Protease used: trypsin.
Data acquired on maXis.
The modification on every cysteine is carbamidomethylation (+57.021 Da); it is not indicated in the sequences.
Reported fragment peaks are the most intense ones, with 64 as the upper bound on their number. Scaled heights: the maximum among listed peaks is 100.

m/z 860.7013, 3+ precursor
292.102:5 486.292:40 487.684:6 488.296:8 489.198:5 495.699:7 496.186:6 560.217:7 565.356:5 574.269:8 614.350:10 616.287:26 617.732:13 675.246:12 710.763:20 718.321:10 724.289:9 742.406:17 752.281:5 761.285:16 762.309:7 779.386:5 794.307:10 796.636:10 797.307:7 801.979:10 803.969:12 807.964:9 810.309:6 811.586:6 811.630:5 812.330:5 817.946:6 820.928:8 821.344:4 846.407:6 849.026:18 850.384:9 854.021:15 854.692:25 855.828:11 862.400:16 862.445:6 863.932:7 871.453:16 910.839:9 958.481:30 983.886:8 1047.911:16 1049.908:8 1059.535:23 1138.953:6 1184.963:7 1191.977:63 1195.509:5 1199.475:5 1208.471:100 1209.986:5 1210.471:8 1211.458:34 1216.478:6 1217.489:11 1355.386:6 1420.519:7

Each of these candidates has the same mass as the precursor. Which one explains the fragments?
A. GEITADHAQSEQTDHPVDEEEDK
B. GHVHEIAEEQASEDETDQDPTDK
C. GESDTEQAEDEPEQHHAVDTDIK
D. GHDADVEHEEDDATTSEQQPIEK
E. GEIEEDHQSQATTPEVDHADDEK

GHDADVEHEEDDATTSEQQPIEK, candidate D. Matches among the b and y ions: 1 for A, 1 for B, 1 for C, 18 for D and 1 for E.

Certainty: very high, 99%
Matched peaks: b3-H2O at 292.102, y4 at 486.292, b9++ at 495.699, b5 at 496.186, b10++ at 560.217, y5 at 614.350, b11++ at 617.732, b12++ at 675.246, b13++ at 710.763, b7 at 724.289, y6 at 742.406, b14-H2O++ at 752.281, b14++ at 761.285, prec-H2O+++ at 854.692, y7 at 871.453, b17-H2O++ at 910.839, y8 at 958.481, b18++ at 983.886, b19++ at 1047.911, y9 at 1059.535, b22++ at 1217.489, b13 at 1420.519